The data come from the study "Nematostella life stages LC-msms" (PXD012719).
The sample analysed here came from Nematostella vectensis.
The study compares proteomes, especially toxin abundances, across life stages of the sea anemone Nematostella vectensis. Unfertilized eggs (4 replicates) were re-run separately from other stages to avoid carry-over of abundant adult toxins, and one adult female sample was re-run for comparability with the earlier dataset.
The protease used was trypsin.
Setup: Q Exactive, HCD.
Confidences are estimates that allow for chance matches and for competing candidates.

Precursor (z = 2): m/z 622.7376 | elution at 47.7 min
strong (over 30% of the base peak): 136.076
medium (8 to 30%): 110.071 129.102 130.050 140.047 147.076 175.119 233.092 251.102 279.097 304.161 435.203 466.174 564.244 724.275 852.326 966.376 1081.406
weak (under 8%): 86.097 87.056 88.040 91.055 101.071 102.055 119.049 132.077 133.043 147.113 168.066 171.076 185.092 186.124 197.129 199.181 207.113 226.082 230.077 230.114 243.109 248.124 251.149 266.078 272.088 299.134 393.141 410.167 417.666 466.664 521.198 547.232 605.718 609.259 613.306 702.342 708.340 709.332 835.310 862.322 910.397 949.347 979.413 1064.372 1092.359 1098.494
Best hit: YDNQC[Carbamidomethyl]EMER [99%]
Mods: carbamidomethylation on C5; Molecular formula: C48H73N15O20S2; Error: +0.7 ppm; Intensity explained: 60%; Bond coverage: 8 of 8; Protein match: Kazal-like domain-containing protein (NEMVEDRAFT_v1g8226, A7T5U4); Position in protein: 46-54; Taxon: Nematostella vectensis; Precursor neutral mass: 1243.461 Da; Specificity: one end was not made by the enzyme; Order not shown by the fragments: none
Fragment assignments: 175.119 is y1, 304.161 is y2, 435.203 is y3, 564.244 is y4, 724.275 is y5, 852.326 is y6, 966.376 is y7, 1081.406 is y8, 279.097 is b2, 393.141 is b3, 521.198 is b4, 835.310 is y6-NH3, 417.666 is y6-H2O++, 949.347 is y7-NH3, 1064.372 is y8-NH3, 251.102 is a2, 230.077 is int(DN), 243.109 is int(NQ), 87.056 is immonium N, 88.040 is immonium D, 101.071 is immonium Q, 102.055 is immonium E, 133.043 is immonium C(cam), 136.076 is immonium Y